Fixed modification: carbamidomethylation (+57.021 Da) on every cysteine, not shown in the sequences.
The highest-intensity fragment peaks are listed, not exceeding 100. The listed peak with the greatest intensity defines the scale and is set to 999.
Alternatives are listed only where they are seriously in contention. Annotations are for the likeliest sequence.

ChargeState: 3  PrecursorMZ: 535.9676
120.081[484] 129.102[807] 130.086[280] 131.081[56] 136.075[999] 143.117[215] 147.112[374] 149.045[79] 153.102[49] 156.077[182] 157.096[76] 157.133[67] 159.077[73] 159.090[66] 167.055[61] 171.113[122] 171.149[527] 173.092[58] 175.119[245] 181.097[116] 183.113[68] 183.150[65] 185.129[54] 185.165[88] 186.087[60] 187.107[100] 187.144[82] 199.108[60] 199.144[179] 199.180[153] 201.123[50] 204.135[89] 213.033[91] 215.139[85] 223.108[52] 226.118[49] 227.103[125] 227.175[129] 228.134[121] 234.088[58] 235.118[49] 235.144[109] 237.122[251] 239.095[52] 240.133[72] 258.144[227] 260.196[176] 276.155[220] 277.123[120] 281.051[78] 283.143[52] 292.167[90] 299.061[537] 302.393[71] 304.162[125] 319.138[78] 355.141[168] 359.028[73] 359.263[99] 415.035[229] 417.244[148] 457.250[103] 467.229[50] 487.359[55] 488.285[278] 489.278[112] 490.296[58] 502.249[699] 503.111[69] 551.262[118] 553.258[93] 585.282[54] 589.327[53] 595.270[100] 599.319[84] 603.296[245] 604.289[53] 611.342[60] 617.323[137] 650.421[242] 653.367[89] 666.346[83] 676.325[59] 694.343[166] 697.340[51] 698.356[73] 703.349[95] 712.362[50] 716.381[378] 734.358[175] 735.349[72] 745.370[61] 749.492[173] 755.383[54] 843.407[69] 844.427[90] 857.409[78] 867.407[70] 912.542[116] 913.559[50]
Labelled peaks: 129.102: y(1)-H2O, 130.086: y(1)-NH3, 136.075: immonium Y, 147.112: y(1), 173.092: b(3)^2, 240.133: b(2)-H2O, 258.144: b(2), 260.196: y(2), 359.263: y(3), 487.359: y(4), 551.262: b(9)-H2O^2, 595.270: b(5), 650.421: y(5), 666.346: a(6), 676.325: b(6)-H2O, 694.343: b(6), 749.492: y(6), 857.409: b(7)
Possible peptides:
1. KESYSVYVYKVLK (confidence 0.99)
Modifications: none
Elemental formula: C77H120N16O21
Calculated monoisotopic mass: 1604.8814 Da
Error: -0.3 ppm
Matched intensity: 29%
Observed mass: 1604.881 Da
Stretches of unproven order: K1-E2, Y4-S5

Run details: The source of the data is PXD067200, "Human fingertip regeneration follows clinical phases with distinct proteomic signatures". The analysed material came from Homo sapiens. Sample conditions: material: wound fluid; clinical group: fingertip amputation wound; treatment: silicone finger cap. The sample was digested using trypsin. Acquisition instrument: Q Exactive HF.